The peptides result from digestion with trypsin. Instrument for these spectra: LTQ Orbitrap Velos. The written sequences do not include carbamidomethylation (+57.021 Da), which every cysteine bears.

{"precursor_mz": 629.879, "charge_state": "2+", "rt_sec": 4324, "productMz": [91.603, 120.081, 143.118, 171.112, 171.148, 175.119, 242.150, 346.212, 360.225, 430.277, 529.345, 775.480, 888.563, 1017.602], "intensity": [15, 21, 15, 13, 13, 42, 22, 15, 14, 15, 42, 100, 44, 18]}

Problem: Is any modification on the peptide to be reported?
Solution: No.

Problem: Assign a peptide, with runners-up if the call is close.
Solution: AGIEIFVVVVGR - very strong, 99%

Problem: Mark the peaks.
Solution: 175.12 is y_1, 430.28 is y_4, 529.35 is y_5, 775.48 is y_7, 888.56 is y_8, 1017.60 is y_9, 242.15 is b_3, 143.12 is internal GI-CO, 171.11 is internal GI, 346.21 is internal FVV, 360.23 is internal IFV, 120.08 is imm. F

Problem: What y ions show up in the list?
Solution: y1, y4, y5, y7, y8 and y9.

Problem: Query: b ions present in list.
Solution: b3.

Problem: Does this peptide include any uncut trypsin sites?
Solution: Count: 0.